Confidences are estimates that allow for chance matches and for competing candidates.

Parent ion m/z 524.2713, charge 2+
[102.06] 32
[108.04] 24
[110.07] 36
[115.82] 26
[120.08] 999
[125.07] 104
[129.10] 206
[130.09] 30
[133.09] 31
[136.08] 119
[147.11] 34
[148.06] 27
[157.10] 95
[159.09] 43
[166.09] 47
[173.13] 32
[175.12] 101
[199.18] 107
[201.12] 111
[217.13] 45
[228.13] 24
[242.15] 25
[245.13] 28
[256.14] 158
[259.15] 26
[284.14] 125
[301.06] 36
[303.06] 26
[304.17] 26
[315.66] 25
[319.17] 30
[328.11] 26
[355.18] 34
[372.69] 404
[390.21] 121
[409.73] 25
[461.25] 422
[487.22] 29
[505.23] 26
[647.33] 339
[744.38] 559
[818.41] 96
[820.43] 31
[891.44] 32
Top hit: GVFPWAASGR, high, 99%
Molecular formula: C49H70N14O12; Calculated monoisotopic mass: 1046.5298 Da; Precursor mass error: -1.6 ppm; Intensity explained: 77%; Bonds covered: 7 of 9; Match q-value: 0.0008; Residues the ladder does not order: G1-V2, S8-G9
Interpreted peaks: 120.08 -> immonium F, 129.10 -> a(2), 157.10 -> b(2), 159.09 -> immonium W, 175.12 -> y(1), 217.13 -> internal FP-28, 245.13 -> internal FP, 256.14 -> internal PW-28, 284.14 -> internal PW, 304.17 -> b(3), 315.66 -> y(6)-17(2+), 319.17 -> y(3), 355.18 -> internal PWA, 372.69 -> y(7)(2+), 390.21 -> y(4), 461.25 -> y(5), 647.33 -> y(6), 744.38 -> y(7), 891.44 -> y(8)

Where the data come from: Digestion protease: trypsin. How were the spectra acquired? On Q Exactive HF, using HCD.